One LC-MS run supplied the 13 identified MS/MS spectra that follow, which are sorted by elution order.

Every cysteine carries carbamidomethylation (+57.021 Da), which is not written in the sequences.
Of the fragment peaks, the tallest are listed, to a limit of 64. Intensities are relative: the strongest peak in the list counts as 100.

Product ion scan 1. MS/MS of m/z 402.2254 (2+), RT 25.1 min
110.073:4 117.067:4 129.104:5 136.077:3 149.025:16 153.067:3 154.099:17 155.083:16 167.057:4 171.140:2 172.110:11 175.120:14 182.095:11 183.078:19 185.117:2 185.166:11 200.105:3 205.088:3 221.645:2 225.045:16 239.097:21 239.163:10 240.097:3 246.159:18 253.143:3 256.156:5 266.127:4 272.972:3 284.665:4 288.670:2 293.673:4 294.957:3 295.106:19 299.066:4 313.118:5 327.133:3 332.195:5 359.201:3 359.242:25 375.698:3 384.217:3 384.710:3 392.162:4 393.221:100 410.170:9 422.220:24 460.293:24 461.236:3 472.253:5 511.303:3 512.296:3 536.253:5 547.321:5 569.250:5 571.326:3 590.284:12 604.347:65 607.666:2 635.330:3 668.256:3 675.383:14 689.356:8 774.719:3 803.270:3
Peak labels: 175.120 y1 +R, 246.159 y2 +A, 359.242 y3 +L, 460.293 y4 +T, 547.321 y5 +S, 604.347 y6 +G, 675.383 y7 +A, 200.105 b2 +QA, 221.645 y4-H2O²⁺, 293.673 y6-H2O²⁺, 182.095 b2-H2O, 183.078 b2-NH3, 240.097 b3-NH3, 327.133 b4-NH3, 172.110 a2, 393.221 precursor-H2O²⁺
Best match: QAGSTLAR (0.99)
Likely also present: IVEEANK (2+), giving 332.195 y3, 461.236 y4, 590.284 y5, 689.356 y6

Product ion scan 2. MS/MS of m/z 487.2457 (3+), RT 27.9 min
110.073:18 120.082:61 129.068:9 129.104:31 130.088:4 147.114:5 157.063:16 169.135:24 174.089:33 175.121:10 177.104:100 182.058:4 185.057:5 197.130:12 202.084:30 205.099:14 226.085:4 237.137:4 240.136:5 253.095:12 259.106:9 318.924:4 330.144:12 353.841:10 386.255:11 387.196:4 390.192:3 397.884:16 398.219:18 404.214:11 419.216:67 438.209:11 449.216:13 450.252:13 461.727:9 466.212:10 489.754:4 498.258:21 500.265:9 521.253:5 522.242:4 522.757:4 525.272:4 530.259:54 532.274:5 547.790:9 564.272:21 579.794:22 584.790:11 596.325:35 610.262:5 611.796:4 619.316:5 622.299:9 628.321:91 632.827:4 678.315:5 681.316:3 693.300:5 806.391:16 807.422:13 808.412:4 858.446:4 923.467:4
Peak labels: 147.114 y1 +K, 450.252 y3 +M(ox)R, 622.299 y5 +GD, 807.422 y7 +GK, 404.214 y7²⁺, 461.727 y8²⁺ +D, 530.259 y9²⁺ +H, 579.794 y10²⁺ +V, 628.321 y11²⁺ +P, 419.216 y11³⁺, 205.099 b2 +GF, 129.104 y1-H2O, 130.088 y1-NH3, 386.255 y3-CH4SO, 858.446 y8-CH4SO, 498.258 y9-CH4SO²⁺, 521.253 y9-H2O²⁺, 547.790 y10-CH4SO²⁺, 596.325 y11-CH4SO²⁺, 619.316 y11-H2O²⁺, 177.104 a2, 169.135 internal PV-CO, 197.130 internal PV, 237.137 internal VH, 253.095 internal HD, 449.216 internal PVHD, 110.073 immonium H, 120.082 immonium F
Best match: GFPVHDGKGDM(ox)RK (0.99)

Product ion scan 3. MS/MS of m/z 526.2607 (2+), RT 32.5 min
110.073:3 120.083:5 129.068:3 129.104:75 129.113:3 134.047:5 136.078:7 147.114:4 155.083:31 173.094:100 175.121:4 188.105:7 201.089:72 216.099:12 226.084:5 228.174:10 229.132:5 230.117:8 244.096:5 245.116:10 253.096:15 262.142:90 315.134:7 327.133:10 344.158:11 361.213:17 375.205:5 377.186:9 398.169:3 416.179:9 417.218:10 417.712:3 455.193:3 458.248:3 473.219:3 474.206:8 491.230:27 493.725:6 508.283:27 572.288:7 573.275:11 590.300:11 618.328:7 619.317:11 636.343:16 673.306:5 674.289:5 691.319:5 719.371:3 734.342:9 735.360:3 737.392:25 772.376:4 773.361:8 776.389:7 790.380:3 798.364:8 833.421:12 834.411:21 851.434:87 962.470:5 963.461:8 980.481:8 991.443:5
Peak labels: 134.047 y1 +D, 262.142 y2 +K, 361.213 y3 +V, 508.283 y4 +F, 636.343 y5 +Q, 737.392 y6 +T, 851.434 y7 +N, 980.481 y8 +E, 201.089 b2 +AE, 315.134 b3 +N, 416.179 b4 +T, 691.319 b6 +QF, 790.380 b7 +V, 245.116 y2-NH3, 618.328 y5-H2O, 619.317 y5-NH3, 833.421 y7-H2O, 834.411 y7-NH3, 417.218 y7-H2O²⁺, 417.712 y7-NH3²⁺, 962.470 y8-H2O, 963.461 y8-NH3, 398.169 b4-H2O, 673.306 b6-H2O, 674.289 b6-NH3, 772.376 b7-H2O, 773.361 b7-NH3, 173.094 a2, 188.105 internal NT-CO, 216.099 internal NT, 226.084 internal EN-H2O, 228.174 internal VK, 230.117 internal TQ, 244.096 internal EN, 344.158 internal NTQ, 375.205 internal QFV, 377.186 internal TQF, 491.230 internal NTQF, 120.083 immonium F
Best match: AENTQFVKD (0.99)

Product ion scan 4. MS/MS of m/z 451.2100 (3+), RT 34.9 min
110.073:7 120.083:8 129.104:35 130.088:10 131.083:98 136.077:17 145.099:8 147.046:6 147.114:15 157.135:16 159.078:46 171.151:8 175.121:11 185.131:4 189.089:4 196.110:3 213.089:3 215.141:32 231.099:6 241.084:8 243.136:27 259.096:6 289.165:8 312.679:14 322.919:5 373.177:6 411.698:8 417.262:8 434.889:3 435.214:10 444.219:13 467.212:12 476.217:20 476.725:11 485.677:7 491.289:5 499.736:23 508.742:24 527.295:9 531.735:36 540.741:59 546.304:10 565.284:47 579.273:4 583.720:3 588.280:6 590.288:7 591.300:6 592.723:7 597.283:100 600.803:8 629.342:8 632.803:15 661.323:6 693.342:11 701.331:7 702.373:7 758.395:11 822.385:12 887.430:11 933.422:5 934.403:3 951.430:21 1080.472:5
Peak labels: 147.114 y1 +K, 131.083 y2²⁺ +N, 417.262 y3 +R, 546.304 y4 +E, 693.342 y5 +M(ox), 822.385 y6 +E, 411.698 y6²⁺, 951.430 y7 +E, 476.217 y7²⁺, 1080.472 y8 +E, 540.741 y8²⁺, 597.283 y9²⁺ +L, 632.803 y10²⁺ +A, 159.078 b2 +SA, 129.104 y1-H2O, 130.088 y1-NH3, 629.342 y5-CH4SO, 887.430 y7-CH4SO, 933.422 y7-H2O, 934.403 y7-NH3, 444.219 y7-CH4SO²⁺, 467.212 y7-H2O²⁺, 508.742 y8-CH4SO²⁺, 531.735 y8-H2O²⁺, 565.284 y9-CH4SO²⁺, 588.280 y9-H2O²⁺, 600.803 y10-CH4SO²⁺, 157.135 internal AL-CO, 185.131 internal AL, 215.141 internal LE-CO, 231.099 internal EE-CO, 241.084 internal EE-H2O, 243.136 internal LE, 259.096 internal EE
Best match: SALEEEM(ox)ERNK (0.90)

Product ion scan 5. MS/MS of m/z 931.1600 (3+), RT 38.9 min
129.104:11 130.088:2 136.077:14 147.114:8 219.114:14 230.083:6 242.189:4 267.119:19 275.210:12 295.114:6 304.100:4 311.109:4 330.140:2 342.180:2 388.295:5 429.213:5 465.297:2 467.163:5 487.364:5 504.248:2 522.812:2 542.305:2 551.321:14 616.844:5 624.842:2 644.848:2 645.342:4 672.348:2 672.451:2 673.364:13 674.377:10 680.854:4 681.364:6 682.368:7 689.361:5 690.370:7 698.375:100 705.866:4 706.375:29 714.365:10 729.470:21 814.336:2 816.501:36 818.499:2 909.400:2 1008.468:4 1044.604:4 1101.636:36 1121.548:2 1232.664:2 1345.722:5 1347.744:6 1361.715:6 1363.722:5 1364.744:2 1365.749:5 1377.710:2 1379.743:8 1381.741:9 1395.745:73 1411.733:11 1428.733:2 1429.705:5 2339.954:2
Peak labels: 147.114 y1 +K, 275.210 y2 +K, 388.295 y3 +L, 487.364 y4 +V, 672.451 y6 +GQ, 729.470 y7 +G, 816.501 y8 +S, 465.297 y9²⁺ +L, 522.812 y10²⁺ +D, 1101.636 y11 +G, 551.321 y11²⁺, 624.842 y12²⁺ +M(ox), 1411.733 y13 +Y, 706.375 y13²⁺, 129.104 y1-H2O, 130.088 y1-NH3, 1347.744 y13-CH4SO, 674.377 y13-CH4SO²⁺, 1363.722 b12-NH3, 342.180 internal GGQV, 136.077 immonium Y
Best match: EPELLVAHAYTRYM(ox)GDLSGGQVLKK (0.99)

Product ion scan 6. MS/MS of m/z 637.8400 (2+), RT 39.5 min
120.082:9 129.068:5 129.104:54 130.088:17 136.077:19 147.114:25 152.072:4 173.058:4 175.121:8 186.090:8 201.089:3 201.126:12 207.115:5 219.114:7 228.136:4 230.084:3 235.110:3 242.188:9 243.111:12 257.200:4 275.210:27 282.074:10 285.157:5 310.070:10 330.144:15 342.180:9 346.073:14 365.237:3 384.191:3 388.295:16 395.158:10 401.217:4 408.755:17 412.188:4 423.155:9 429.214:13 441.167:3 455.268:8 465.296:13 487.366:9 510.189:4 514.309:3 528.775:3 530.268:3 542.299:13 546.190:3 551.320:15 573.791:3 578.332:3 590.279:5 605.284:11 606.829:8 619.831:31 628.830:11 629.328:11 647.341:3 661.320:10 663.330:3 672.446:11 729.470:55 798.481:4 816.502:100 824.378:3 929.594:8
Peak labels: 147.114 y1 +K, 275.210 y2 +K, 388.295 y3 +L, 487.366 y4 +V, 672.446 y6 +GQ, 729.470 y7 +G, 365.237 y7²⁺, 816.502 y8 +S, 408.755 y8²⁺, 929.594 y9 +L, 465.296 y9²⁺, 551.320 y11²⁺ +GD, 129.104 y1-H2O, 130.088 y1-NH3, 257.200 y2-H2O, 173.058 internal GD, 186.090 internal GQ, 201.126 internal LS, 228.136 internal QV, 242.188 internal LK, 243.111 internal GGQ, 285.157 internal GQV, 330.144 internal SGGQ, 342.180 internal GGQV
Best match: (ac)-MGDLSGGQVLKK (0.90)

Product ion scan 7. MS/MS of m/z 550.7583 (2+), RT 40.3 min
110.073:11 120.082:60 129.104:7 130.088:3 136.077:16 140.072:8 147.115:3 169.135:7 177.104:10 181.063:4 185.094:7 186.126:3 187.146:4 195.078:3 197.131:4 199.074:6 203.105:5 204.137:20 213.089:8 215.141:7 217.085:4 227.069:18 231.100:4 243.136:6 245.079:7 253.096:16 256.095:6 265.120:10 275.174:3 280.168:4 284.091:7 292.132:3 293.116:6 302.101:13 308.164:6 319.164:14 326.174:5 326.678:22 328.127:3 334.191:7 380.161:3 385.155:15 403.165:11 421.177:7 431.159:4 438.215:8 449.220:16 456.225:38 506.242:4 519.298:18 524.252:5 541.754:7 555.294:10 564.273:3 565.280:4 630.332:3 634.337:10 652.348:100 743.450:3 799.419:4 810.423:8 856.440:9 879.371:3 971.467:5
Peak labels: 147.115 y1 +K, 204.137 y2 +G, 319.164 y3 +D, 456.225 y4 +H, 555.294 y5 +V, 652.348 y6 +P, 326.678 y6²⁺, 799.419 y7 +F, 856.440 y8 +G, 971.467 y9 +D, 245.079 b2 +ED, 302.101 b3 +G, 129.104 y1-H2O, 130.088 y1-NH3, 186.126 y2-H2O, 438.215 y4-H2O, 634.337 y6-H2O, 227.069 b2-H2O, 284.091 b3-H2O, 431.159 b4-H2O, 879.371 b8-H2O, 217.085 a2, 541.754 precursor-H2O²⁺, 169.135 internal PV-CO, 197.131 internal PV, 253.096 internal HD, 334.191 internal PVH, 449.220 internal PVHD, 506.242 internal PVHDG, 110.073 immonium H, 120.082 immonium F
Best match: EDGFPVHDGK (0.99)

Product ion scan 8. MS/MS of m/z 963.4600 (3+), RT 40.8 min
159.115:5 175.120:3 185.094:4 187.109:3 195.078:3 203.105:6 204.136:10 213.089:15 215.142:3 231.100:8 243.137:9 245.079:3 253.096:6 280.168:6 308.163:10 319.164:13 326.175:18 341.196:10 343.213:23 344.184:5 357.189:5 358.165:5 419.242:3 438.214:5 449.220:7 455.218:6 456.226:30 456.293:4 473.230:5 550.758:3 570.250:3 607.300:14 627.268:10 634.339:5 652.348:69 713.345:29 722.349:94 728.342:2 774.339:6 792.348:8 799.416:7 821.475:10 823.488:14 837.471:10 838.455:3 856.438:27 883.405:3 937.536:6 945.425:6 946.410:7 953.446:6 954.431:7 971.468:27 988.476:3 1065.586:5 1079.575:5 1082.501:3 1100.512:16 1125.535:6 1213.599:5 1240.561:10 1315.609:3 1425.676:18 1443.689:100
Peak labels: 204.136 y2 +GK, 319.164 y3 +D, 456.226 y4 +H, 652.348 y6 +PV, 799.416 y7 +F, 856.438 y8 +G, 971.468 y9 +D, 1100.512 y10 +E, 550.758 y10²⁺, 1213.599 y11 +L, 607.300 y11²⁺, 1443.689 y13 +ET, 722.349 y13²⁺, 187.109 y2-NH3, 438.214 y4-H2O, 634.339 y6-H2O, 1082.501 y10-H2O, 1425.676 y13-H2O, 713.345 y13-H2O²⁺, 203.105 internal ET-CO, 213.089 internal ET-H2O, 215.142 internal TL, 231.100 internal ET, 243.137 internal EL, 245.079 internal ED, 253.096 internal HD, 326.175 internal ETL-H2O, 344.184 internal ETL, 357.189 internal ARE, 358.165 internal ELD, 449.220 internal PVHD, 473.230 internal ETLE
Best match: (ac)-FNELDQAGSTLARETLEDGFPVHDGK (0.90)

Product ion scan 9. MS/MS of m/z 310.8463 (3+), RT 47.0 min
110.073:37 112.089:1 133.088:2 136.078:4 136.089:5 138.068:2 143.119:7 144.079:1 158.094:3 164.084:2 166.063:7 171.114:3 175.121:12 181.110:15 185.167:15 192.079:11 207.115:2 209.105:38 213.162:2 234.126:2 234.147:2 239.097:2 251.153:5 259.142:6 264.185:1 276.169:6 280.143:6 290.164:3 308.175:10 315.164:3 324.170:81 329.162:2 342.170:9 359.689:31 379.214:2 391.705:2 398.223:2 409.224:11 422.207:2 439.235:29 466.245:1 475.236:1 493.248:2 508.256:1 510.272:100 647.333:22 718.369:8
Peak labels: 175.121 y1 +R, 276.169 y2 +T, 439.235 y3 +Y, 510.272 y4 +A, 647.333 y5 +H, 324.170 y5²⁺, 718.369 y6 +A, 359.689 y6²⁺, 409.224 y7²⁺ +V, 213.162 b2 +LV, 158.094 y1-NH3, 259.142 y2-NH3, 422.207 y3-NH3, 493.248 y4-NH3, 315.164 y5-H2O²⁺, 185.167 a2, 143.119 internal VA-CO, 171.114 internal VA, 181.110 internal AH-CO, 209.105 internal AH, 280.143 internal AHA, 308.175 internal VAH, 379.214 internal VAHA, 110.073 immonium H, 112.089 immonium R-NH3, 136.078 immonium Y
Best match: LVAHAYTR (0.99)

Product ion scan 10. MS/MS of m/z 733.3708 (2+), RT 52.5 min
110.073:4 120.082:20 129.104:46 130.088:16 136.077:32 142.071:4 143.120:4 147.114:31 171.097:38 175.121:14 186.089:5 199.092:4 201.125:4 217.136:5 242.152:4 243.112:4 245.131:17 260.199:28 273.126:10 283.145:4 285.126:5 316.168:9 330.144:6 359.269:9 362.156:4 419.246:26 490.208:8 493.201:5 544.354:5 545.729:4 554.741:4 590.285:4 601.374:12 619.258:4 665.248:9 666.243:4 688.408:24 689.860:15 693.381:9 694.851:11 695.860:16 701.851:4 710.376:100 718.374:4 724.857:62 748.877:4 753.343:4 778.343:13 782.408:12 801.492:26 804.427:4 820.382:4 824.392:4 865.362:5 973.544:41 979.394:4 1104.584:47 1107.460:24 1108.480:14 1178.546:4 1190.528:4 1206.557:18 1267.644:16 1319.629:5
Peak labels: 147.114 y1 +K, 260.199 y2 +L, 359.269 y3 +V, 544.354 y5 +GQ, 601.374 y6 +G, 688.408 y7 +S, 801.492 y8 +L, 973.544 y10 +GD, 1104.584 y11 +M, 1267.644 y12 +Y, 1206.557 b11, 129.104 y1-H2O, 130.088 y1-NH3, 186.089 internal GQ, 201.125 internal LS, 243.112 internal GGQ, 330.144 internal SGGQ, 136.077 immonium Y
Best match: (ac)-RYMGDLSGGQVLK (0.90)

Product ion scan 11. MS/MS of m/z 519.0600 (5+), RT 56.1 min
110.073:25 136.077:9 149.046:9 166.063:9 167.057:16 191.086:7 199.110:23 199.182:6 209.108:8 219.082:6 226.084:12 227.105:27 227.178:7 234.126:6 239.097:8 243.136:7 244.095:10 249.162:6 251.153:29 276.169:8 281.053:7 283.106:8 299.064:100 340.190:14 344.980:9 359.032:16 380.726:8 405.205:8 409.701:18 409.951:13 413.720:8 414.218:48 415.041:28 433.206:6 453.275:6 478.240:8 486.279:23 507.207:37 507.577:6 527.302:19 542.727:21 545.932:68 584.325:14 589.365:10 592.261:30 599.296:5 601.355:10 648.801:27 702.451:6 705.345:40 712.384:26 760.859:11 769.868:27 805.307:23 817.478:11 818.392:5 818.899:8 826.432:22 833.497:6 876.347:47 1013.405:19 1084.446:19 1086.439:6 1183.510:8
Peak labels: 251.153 b2 +IH, 414.218 b3 +Y, 527.302 b4 +I, 584.325 b5 +G, 712.384 b6 +Q, 826.432 b7 +N, 413.720 b7²⁺, 478.240 b8²⁺ +E, 405.205 b7-NH3²⁺, 340.190 internal PEL, 453.275 internal PELL, 110.073 immonium H, 136.077 immonium Y
Best match: IHYIGQNEPELLVAHAYTRYM(ox)G (0.90)

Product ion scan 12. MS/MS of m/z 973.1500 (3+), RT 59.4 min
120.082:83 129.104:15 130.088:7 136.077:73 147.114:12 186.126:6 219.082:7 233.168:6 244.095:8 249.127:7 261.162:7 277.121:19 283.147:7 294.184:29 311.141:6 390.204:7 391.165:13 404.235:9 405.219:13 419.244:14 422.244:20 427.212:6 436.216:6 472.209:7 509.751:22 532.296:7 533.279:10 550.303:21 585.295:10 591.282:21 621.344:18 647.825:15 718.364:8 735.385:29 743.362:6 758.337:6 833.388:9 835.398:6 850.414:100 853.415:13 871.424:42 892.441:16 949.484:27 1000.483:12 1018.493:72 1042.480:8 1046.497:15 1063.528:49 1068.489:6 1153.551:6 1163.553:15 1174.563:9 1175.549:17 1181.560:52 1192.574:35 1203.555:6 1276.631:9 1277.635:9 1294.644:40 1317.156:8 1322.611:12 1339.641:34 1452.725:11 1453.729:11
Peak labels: 147.114 y1 +K, 294.184 y2 +F, 422.244 y3 +Q, 550.303 y4 +Q, 621.344 y5 +A, 735.385 y6 +N, 850.414 y7 +D, 949.484 y8 +V, 1063.528 y9 +N, 1192.574 y10 +E, 1339.641 y11 +F, 1452.725 y12 +L, 130.088 y1-NH3, 404.235 y3-H2O, 405.219 y3-NH3, 532.296 y4-H2O, 533.279 y4-NH3, 718.364 y6-NH3, 833.388 y7-NH3, 1046.497 y9-NH3, 1174.563 y10-H2O, 1175.549 y10-NH3, 1322.611 y11-NH3, 1203.555 y21-NH3²⁺, 129.104 a1, 233.168 internal LF-CO, 244.095 internal EN, 249.127 internal FE-CO, 261.162 internal LF, 277.121 internal FE, 283.147 internal FY-CO, 311.141 internal FY, 390.204 internal LFE, 391.165 internal FEN, 472.209 internal PSTGE, 120.082 immonium F, 136.077 immonium Y, 1453.729 y12+i
Best match: (carb)-LKLPSTGEGTQFYLFENVDNAQQFK (0.85)

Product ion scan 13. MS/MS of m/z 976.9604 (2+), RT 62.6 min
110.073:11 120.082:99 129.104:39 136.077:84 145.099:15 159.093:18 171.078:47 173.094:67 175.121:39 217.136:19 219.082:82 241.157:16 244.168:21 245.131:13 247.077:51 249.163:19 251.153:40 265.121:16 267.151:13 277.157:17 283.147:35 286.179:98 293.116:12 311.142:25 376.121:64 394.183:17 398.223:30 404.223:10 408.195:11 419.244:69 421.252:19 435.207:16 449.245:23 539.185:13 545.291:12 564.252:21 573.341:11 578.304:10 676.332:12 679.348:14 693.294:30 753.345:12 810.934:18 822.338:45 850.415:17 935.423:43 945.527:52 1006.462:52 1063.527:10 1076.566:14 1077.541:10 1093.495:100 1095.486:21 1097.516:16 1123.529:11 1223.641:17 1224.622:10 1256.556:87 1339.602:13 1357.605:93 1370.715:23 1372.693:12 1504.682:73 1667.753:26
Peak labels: 175.121 y1 +R, 435.207 y3 +ME, 564.252 y4 +E, 693.294 y5 +E, 822.338 y6 +E, 935.423 y7 +L, 1006.462 y8 +A, 1093.495 y9 +S, 1256.556 y10 +Y, 1357.605 y11 +T, 1504.682 y12 +F, 1667.753 y13 +Y, 173.094 b2 +TA, 286.179 b3 +L, 449.245 b4 +Y, 1339.602 y11-H2O, 578.304 b5-H2O, 679.348 b6-H2O, 145.099 a2, 421.252 a4, 249.163 internal LY-CO, 265.121 internal TY, 277.157 internal LY, 283.147 internal YF-CO, 311.142 internal YF, 120.082 immonium F, 136.077 immonium Y
Best match: TALYFTYSALEEEMER (0.99)

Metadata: This one is from Homo sapiens. Fragmentation type: HCD.